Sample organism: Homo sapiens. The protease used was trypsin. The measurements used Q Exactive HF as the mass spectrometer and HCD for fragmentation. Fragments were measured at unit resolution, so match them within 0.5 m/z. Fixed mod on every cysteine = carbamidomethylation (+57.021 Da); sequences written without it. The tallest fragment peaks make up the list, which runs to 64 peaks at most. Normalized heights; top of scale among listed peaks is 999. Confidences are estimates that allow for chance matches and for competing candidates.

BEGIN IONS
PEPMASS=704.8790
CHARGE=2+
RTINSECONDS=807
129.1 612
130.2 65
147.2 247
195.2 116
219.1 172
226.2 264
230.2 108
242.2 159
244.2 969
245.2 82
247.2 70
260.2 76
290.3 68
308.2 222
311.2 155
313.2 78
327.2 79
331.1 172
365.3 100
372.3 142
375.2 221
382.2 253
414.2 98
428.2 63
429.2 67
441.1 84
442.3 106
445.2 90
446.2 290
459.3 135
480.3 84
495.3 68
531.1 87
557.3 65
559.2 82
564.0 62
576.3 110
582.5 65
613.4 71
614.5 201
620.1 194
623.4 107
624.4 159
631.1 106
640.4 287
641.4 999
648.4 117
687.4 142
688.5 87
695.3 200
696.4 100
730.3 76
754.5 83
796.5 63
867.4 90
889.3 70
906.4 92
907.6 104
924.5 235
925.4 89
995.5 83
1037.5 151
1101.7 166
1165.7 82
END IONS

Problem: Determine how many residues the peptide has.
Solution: Residue count: 13.

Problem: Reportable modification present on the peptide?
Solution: The answer is no.

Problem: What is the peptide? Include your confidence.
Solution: LGHGDNTTQLKPK (99%)

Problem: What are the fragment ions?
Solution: y1-H2O (129.1); y1 (147.2); y2-H2O (226.2); y2 (244.2); b3-H2O (290.3); b3 (308.2); b4 (365.3); y3 (372.3); b5 (480.3); b6-H2O (576.3); y5 (613.4); y11²⁺ (620.1); y12²⁺ (648.4); b7 (695.3); b7+i (696.4); b8 (796.5); b9-H2O (906.4); b9 (924.5); b9+i (925.4); b10 (1037.5); y10 (1101.7); b11 (1165.7)